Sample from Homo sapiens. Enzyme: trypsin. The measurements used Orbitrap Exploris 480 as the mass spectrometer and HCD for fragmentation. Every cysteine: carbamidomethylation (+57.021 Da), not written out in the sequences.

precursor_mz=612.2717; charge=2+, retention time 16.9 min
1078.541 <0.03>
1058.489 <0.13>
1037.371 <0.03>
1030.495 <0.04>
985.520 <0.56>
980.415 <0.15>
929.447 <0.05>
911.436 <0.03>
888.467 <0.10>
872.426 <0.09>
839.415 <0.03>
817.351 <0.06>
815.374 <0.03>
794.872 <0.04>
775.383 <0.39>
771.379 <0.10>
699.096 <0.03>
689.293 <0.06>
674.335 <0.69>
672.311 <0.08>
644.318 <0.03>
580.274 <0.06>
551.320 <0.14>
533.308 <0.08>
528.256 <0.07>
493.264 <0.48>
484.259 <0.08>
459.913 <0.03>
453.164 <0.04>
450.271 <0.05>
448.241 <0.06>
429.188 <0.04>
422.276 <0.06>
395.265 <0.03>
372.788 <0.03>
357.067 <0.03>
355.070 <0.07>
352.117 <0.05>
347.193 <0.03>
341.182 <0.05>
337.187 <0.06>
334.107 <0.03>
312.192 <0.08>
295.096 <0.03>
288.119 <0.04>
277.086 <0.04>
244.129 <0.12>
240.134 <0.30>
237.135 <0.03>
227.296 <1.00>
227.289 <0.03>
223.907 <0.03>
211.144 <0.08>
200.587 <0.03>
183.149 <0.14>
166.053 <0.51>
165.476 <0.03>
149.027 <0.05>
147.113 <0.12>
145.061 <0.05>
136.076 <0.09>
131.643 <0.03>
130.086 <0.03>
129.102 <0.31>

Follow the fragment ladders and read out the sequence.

The neutral mass calculated from the precursor m/z 612.2717 and charge 2+ is 1222.529 Da.

Reading from the C-terminal end, the y series starts at water plus a proton (19.018):
y1 166.053: +147.035 = M(+15.99)
y2 295.096: +129.043 = E
y3 352.117: +57.021 = G
y4 453.164: +101.047 = T
y6 689.293: +236.129 = a gap that could be H + V
y7 817.351: +128.058 = Q
y8 980.415: +163.064 = Y
MH+ exceeds the last y ion by 243.12, corresponding to a gap that could be D + K, or R + S

b fragments, read from the N-terminus, starting with one proton (1.007):
b2 145.061: +144.054 = a gap that could be G + S
b3 244.129: +99.068 = V
b(n) 672.311: +428.182 = residues left unassigned
b(n) 771.379: +99.068 = V
b(n) 872.426: +101.047 = T
b(n) 929.447: +57.021 = G
b(n) 1058.489: +129.042 = E
From the last b ion up to MH+ less water: 147.04 = M(+15.99)

From b 672.311, y 689.293 and the neutral mass: 137.06 = H

From these steps alone: <144.054>VYQHVTGEM(+15.99).

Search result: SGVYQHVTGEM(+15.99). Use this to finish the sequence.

144.054 = SG (calculated 144.053)
Its calculated mass is 1222.529 Da, and the precursor gives 1222.529.

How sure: 0.99
Assigned peaks: 166.053 [y1], 295.096 [y2], 352.117 [y3], 453.164 [y4], 689.293 [y6], 817.351 [y7], 980.415 [y8], 145.061 [b2], 244.129 [b3], 672.311 [b6], 771.379 [b7], 872.426 [b8], 929.447 [b9], 1058.489 [b10], 277.086 [y2-18], 288.119 [y3-64], 334.107 [y3-18], 911.436 [b9-18], 644.318 [a6], 1030.495 [a10], 580.274 [prec-64^2], 429.188 [int. YQH], 528.256 [int. VYQH], 136.076 [immonium Y]